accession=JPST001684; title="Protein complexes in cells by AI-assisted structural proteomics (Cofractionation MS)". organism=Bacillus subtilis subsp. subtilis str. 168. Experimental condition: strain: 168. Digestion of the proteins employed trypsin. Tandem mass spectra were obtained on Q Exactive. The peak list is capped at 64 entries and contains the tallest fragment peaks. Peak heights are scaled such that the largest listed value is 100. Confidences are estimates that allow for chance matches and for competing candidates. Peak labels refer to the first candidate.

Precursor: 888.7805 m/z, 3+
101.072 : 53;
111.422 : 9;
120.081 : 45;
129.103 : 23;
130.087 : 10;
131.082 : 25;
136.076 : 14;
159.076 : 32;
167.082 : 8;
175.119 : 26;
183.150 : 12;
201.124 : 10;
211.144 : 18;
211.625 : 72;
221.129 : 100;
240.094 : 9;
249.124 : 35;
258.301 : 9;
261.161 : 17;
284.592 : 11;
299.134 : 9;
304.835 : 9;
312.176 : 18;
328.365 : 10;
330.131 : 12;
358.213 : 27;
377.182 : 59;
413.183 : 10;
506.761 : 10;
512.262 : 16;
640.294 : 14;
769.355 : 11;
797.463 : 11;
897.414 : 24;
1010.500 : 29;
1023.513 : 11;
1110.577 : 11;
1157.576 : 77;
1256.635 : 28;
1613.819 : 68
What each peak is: 101.072 (immonium Q); 120.081 (immonium F); 175.119 (y1); 221.129 (a2); 249.124 (b2); 261.161 (FL internal); 312.176 (y2); 330.131 (EAE internal); 358.213 (PFL internal); 377.182 (b3); 512.262 (y4); 769.355 (y6); 897.414 (y7); 1010.500 (y8); 1157.576 (y9); 1256.635 (y10); 1613.819 (y13)
Suggested sequence: TFQMLNNTTPFLVFLQQEAEHR
Match confidence: 0.99
Formula: C120H182N32O35S
Monoisotopic mass: 2663.3166 Da
Matched intensity: 64%
Bonds covered: 11 of 21
Source protein: Transcriptional regulator ManR (manR, O31644)
Location: 505-526
Organism: Bacillus subtilis